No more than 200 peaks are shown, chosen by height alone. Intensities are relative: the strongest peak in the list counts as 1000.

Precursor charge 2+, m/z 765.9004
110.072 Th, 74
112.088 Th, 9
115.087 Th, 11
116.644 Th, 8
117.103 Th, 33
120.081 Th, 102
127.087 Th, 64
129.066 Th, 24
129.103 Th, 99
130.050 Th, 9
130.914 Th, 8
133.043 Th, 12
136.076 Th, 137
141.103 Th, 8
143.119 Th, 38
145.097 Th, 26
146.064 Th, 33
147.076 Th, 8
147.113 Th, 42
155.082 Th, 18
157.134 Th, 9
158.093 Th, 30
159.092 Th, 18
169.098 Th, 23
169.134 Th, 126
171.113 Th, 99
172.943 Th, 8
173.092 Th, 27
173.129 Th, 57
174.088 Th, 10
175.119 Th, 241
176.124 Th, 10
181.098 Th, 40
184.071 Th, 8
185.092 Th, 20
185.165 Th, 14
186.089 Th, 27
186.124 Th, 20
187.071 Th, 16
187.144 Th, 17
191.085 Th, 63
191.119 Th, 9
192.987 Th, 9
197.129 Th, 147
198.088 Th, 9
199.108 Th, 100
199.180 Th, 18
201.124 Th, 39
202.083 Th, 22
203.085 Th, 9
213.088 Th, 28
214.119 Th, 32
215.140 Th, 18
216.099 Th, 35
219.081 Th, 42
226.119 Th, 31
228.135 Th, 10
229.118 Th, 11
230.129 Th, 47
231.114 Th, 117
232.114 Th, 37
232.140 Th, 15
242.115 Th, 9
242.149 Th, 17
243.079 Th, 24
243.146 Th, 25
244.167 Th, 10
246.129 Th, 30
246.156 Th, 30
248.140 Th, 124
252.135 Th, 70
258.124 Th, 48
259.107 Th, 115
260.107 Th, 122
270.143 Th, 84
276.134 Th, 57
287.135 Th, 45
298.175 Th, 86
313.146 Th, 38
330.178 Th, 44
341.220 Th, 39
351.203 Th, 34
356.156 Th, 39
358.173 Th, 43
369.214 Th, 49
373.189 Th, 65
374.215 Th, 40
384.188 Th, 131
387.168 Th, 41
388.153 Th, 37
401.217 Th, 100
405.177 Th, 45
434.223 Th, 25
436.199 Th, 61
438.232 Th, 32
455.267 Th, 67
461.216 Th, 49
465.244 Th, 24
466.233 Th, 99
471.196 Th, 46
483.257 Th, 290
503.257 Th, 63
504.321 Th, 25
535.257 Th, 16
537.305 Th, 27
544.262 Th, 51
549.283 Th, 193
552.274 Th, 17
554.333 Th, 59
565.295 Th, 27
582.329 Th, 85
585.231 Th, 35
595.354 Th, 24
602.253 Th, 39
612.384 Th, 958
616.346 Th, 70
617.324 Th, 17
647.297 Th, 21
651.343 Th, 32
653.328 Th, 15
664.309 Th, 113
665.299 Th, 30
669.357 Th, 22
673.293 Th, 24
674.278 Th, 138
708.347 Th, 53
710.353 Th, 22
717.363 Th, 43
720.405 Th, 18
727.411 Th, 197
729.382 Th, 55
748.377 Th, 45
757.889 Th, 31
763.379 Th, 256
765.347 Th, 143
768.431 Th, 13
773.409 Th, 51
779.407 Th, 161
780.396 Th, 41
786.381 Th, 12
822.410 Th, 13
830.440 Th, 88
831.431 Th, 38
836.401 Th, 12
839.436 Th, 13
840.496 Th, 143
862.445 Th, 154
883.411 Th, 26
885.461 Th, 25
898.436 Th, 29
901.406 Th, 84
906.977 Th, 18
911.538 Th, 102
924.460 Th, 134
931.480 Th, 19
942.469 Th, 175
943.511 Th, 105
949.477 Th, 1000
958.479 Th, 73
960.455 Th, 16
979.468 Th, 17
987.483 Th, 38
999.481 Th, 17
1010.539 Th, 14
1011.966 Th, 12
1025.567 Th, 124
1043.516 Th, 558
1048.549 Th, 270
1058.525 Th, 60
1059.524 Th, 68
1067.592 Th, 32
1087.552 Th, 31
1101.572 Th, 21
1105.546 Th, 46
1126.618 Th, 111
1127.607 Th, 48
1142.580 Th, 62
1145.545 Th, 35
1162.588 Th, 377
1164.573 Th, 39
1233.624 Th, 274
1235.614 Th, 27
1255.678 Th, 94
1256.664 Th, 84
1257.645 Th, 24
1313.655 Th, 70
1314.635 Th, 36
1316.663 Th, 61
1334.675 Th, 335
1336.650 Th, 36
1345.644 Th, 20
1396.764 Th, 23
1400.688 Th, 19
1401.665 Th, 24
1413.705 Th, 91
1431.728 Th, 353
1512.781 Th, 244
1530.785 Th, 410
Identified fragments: 175.119 [y1], 612.384 [y5], 727.411 [y6], 840.496 [y7], 911.538 [y8], 1025.567 [y9], 1126.618 [y10], 1255.678 [y11], 276.134 [b2], 405.177 [b3], 158.093 [y1-NH3], 595.354 [y5-NH3], 258.124 [b2-H2O], 259.107 [b2-NH3], 387.168 [b3-H2O], 388.153 [b3-NH3], 602.253 [b5-H2O], 673.293 [b6-H2O], 674.278 [b6-NH3], 786.381 [b7-H2O], 901.406 [b8-H2O], 248.140 [a2], 1530.785 [parent], 287.135 [internal-TNA], 341.220 [internal-QLV], 112.088 [R-NH3 immonium], 120.081 [F immonium], 176.124 [y1 13C]
Possible identities:
1) QFETNAIDPQLVR, 0.99
Modifications: none
Molecular formula: C67H107N19O22
Calculated mass: 1529.7838 Da
Error: +1.6 ppm
Explained intensity: 24%
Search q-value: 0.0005
Protein: Siderophore-interacting protein (HWQ14_08215, A0A7H8UCY1)
Protein positions: 234-246
Organism: Enterobacter cloacae
Measured neutral mass: 1529.786 Da

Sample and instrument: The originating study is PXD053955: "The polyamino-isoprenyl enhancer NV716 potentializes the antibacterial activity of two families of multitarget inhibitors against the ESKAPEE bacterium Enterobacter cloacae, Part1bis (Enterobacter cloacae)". Biological source: Enterobacter cloacae. The digestion used trypsin. Data were collected on Q Exactive Plus. Fragment m/z values are singly charged equivalents where a charge could be assigned, and as recorded otherwise.